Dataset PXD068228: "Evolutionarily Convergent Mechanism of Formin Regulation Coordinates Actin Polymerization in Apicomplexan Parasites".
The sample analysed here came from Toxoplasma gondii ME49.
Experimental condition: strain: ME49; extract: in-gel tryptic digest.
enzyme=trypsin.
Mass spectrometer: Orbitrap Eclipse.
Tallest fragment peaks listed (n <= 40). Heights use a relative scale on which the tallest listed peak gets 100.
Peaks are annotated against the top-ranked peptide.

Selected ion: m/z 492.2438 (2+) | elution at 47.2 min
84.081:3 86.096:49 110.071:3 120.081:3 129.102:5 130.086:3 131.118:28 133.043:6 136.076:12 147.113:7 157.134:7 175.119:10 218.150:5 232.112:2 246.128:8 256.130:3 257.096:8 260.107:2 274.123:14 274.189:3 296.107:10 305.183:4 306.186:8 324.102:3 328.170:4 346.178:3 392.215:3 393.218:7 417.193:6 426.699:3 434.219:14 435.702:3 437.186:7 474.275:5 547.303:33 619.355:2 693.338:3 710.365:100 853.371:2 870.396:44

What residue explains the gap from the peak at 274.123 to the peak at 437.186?
That is a gap of 163.063, so it matches tyrosine (Y) (residue mass 163.063).

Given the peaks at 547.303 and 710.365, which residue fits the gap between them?
They sit 163.062 apart, and that matches tyrosine (Y) (residue mass 163.063).

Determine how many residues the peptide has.
A total of 7 residues.

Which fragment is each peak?
mz,ion
86.096,imm. L/I
133.043,imm. C(cam)
136.076,imm. Y
175.119,y_1
232.112,internal C(cam)V-CO
246.128,a_2
260.107,internal C(cam)V
274.123,b_2
274.189,y_2
296.107,internal C(cam)Y-CO
324.102,internal C(cam)Y
417.193,y_3-NH3
434.219,y_3
435.702,y_6++
437.186,b_3
547.303,y_4
693.338,y_5-NH3
710.365,y_5
853.371,y_6-NH3
870.396,y_6

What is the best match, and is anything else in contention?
{"LC(cam)YLC(cam)VR": 0.99}

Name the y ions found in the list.
y1, y2, y3, y4, y5 and y6.

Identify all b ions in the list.
b2 and b3.